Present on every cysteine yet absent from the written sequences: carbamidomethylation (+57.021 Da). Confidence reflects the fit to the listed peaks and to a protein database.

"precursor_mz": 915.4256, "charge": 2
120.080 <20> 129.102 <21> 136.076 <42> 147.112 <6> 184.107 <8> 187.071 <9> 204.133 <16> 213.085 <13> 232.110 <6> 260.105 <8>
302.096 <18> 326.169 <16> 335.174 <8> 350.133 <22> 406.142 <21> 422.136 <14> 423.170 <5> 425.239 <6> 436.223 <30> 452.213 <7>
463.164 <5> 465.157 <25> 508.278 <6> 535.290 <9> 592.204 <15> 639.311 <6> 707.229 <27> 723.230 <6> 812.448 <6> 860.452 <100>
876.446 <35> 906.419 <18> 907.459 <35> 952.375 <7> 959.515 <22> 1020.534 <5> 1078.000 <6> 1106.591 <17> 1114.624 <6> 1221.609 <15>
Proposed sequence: QMYGEDFVPDIVTMGK - very strong
Modified residues: none; Calculated monoisotopic mass: 1828.8376 Da; Mass error: -0.5 ppm; Explained intensity: 79%; Bonds covered: 11 of 15; Protein: Ethanolamine-phosphate phospho-lyase (ETNPPL, Q8TBG4); Location: 263-278
Fragment ions: [(147.112, "y1+"), (204.133, "y2+"), (335.174, "y3+"), (436.223, "y4+"), (535.290, "y5+"), (860.452, "y8+"), (959.515, "y9+"), (1106.591, "y10+"), (1221.609, "y11+"), (260.105, "b2+"), (423.170, "b3+"), (129.102, "y1-H2O+"), (406.142, "b3-NH3+"), (463.164, "b4-NH3+"), (592.204, "b5-NH3+"), (707.229, "b6-NH3+"), (952.375, "b8-H2O+"), (232.110, "a2+"), (906.419, "prec-H2O++"), (187.071, "internal-GE"), (213.085, "internal-PD"), (302.096, "internal-GED"), (326.169, "internal-PDI"), (350.133, "internal-YGE"), (425.239, "internal-VPDI"), (465.157, "internal-YGED"), (120.080, "Imm-F"), (136.076, "Imm-Y")]

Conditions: Material from Homo sapiens was analysed. MS/MS fragmentation: HCD.